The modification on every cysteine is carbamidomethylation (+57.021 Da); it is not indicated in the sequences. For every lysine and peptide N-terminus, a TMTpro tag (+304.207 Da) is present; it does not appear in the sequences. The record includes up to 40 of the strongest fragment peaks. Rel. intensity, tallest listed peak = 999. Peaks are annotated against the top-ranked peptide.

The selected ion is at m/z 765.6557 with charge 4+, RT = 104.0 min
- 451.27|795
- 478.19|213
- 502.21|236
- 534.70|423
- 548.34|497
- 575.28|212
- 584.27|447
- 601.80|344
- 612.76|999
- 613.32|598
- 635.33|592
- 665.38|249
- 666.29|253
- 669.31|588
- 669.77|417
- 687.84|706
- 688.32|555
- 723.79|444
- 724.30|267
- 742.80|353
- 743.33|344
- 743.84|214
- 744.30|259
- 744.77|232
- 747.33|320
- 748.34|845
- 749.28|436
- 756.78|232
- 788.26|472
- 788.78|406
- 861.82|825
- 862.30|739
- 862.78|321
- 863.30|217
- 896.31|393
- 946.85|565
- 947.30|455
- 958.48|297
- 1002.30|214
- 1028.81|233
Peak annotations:
861.82	y12^2
451.27	y1
946.85	y14^2
788.26	y11^2
742.80	b11^2
666.29	y9^2
502.21	y6^2
756.78	y17^3
478.19	b6^2
575.28	y12^3 or b3-NH3
Assignment: EASEAYLVGLFEDTNLCAIHAK
Confidence in the match: 90%
Other contenders: none
Theoretical neutral mass: 3058.5931 Da | Mass error: +0.2 ppm | Matched intensity: 24% | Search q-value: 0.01 | Peptide ends: one end was not made by the enzyme

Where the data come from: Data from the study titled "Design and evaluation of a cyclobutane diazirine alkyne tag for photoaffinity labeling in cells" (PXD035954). Taxon: Homo sapiens. Proteins were cut into peptides with trypsin. Acquisition details: instrument Orbitrap Fusion Lumos, fragmentation CID. Expect fragment mass errors of up to 0.5 m/z.